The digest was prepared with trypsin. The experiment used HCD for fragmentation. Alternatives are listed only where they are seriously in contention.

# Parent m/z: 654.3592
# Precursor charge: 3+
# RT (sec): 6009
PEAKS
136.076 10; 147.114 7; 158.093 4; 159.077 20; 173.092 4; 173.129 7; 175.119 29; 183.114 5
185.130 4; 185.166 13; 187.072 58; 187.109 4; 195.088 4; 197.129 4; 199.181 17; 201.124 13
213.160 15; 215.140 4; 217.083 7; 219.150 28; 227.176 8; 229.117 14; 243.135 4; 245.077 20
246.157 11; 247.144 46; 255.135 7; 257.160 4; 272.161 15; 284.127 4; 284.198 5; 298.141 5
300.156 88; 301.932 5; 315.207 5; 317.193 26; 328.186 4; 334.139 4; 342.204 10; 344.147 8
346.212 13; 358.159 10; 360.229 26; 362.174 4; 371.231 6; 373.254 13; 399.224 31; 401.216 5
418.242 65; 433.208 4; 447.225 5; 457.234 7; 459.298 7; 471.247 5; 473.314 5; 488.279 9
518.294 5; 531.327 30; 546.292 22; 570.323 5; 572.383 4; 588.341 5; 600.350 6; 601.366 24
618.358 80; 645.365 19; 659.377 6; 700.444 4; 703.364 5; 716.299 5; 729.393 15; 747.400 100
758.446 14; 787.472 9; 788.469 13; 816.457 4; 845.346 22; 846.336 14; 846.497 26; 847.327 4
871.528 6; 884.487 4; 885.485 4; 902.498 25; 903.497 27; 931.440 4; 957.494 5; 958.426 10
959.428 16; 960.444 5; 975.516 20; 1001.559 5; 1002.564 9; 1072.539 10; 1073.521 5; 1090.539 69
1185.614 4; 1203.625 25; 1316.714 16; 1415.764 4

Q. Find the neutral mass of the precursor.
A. 1960.056 Da [(m/z − 1.00728) × 3].

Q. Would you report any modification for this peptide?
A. No, there is none to report.

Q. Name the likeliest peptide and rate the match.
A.
1) DALVFVLIDEVESLTAAR (prob. 0.99)

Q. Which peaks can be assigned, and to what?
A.
158.093 → y1-NH3
159.077 → a2
173.092 → TA internal
173.129 → SL-CO internal
175.119 → y1
183.114 → SL-H2O internal
185.130 → AL internal
185.166 → LV-CO internal
187.072 → b2
197.129 → LT-H2O internal
199.181 → LI-CO internal
201.124 → SL internal
213.160 → LV internal
215.140 → LT internal
217.083 → ES internal
219.150 → VF-CO internal
227.176 → LI internal
229.117 → ID internal
245.077 → DE internal
246.157 → y2
247.144 → VF internal
257.160 → y5-H2O++
272.161 → a3
284.198 → ALV internal
300.156 → b3
317.193 → y3
342.204 → LID internal
344.147 → DEV internal
346.212 → VFV internal
358.159 → IDE internal
360.229 → LVF internal
371.231 → a4
399.224 → b4
401.216 → y4-NH3
418.242 → y4
457.234 → IDEV internal
459.298 → LVFV internal
471.247 → LIDE internal
473.314 → FVLI internal
518.294 → a5
531.327 → y5
546.292 → b5
600.350 → y6-H2O
618.358 → y6
645.365 → b6
729.393 → y7-H2O
747.400 → y7
758.446 → b7
871.528 → b8
957.494 → y9-H2O
975.516 → y9
1072.539 → y10-H2O
1073.521 → y10-NH3
1090.539 → y10
1185.614 → y11-H2O
1203.625 → y11
1316.714 → y12
1415.764 → y13
Likely interfering peptide: GHYTEGAELVDSVLDVVR, charge 3, m/z 653.67; its peaks: b2 195.088, y3 373.254, y5 601.366, b7 716.299, y7 787.472, b8 845.346, y8 902.498, b9 958.426, y9 1001.559